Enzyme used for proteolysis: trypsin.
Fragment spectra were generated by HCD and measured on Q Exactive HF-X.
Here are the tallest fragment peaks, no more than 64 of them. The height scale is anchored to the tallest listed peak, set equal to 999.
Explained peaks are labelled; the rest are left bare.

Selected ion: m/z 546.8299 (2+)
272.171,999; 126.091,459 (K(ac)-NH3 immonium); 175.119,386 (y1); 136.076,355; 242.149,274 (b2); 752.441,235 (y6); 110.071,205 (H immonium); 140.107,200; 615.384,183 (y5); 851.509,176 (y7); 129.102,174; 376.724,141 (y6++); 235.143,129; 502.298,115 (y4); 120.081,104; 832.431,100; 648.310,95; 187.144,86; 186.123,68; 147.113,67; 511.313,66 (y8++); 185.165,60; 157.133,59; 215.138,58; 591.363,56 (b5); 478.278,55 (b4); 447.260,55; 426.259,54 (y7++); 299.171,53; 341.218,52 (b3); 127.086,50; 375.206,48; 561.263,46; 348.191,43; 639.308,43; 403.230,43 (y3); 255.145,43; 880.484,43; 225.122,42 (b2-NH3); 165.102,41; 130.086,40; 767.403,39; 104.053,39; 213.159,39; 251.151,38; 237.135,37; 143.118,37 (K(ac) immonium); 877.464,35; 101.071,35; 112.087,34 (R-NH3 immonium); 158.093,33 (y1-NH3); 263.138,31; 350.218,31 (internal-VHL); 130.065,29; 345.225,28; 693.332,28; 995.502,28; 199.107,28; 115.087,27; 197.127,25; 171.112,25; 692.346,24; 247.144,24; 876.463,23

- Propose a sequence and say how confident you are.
  AK[+42.0106]VHLVLDR (confidence 99%)

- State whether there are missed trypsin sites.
  It has none.

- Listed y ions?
  y1, y3, y4, y5, y6, y7 and y8.

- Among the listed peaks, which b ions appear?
  b2, b3, b4 and b5.

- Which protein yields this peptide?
  VWFA domain-containing protein (SCO3791, Q9F2J0), residues 261 to 269.